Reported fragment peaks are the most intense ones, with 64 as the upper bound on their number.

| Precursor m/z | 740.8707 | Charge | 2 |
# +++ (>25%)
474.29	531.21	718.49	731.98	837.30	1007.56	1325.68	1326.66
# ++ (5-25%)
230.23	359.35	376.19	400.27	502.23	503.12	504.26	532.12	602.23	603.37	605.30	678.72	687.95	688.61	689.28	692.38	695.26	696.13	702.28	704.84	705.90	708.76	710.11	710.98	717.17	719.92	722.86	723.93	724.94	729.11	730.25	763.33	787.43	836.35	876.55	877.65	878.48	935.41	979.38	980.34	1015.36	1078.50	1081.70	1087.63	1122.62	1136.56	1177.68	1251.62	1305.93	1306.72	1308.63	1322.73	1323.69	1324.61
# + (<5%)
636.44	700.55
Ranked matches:
- [+229.1629]-EDMIC[+57.0215]TVVER (prob. 99%)
Modifications: a TMT 6/10/11-plex tag on the N-terminus and carbamidomethylation on C5
Chemical formula: C58[13C]4H106N15[15N]O21S2
Calculated mass: 1479.7264 Da
Matched intensity: 37%
Cleavages seen: 9 of 9
Protein match: asparagine--tRNA ligase (PAPYR_7293, A0ABQ8UDE5)
Observed mass: 1479.727 Da
Order not fixed by the main ion series: none
Fragment annotation:
  359.35 b1+
  474.29 b2+
  502.23 y4+
  603.37 y5+
  605.30 b3+
  700.55 b4-H2O+
  718.49 b4+
  731.98 p-H2O++
  763.33 y6+
  876.55 y7+
  877.65 y7+ isotope
  878.48 b5+
  979.38 b6+
  1007.56 y8+
  1078.50 b7+
  1122.62 y9+
  1177.68 b8+
  1306.72 b9+

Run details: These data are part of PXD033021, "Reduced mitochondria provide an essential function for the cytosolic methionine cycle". Taxonomy: Paratrimastix pyriformis. Sample conditions: material: cells; tmt channels: differential centrifugation subcellular fractions (LOPIT). Cleavage enzyme: trypsin. MS instrument: Orbitrap Fusion | fragmentation: CID. Fragment tolerance: 0.5 m/z.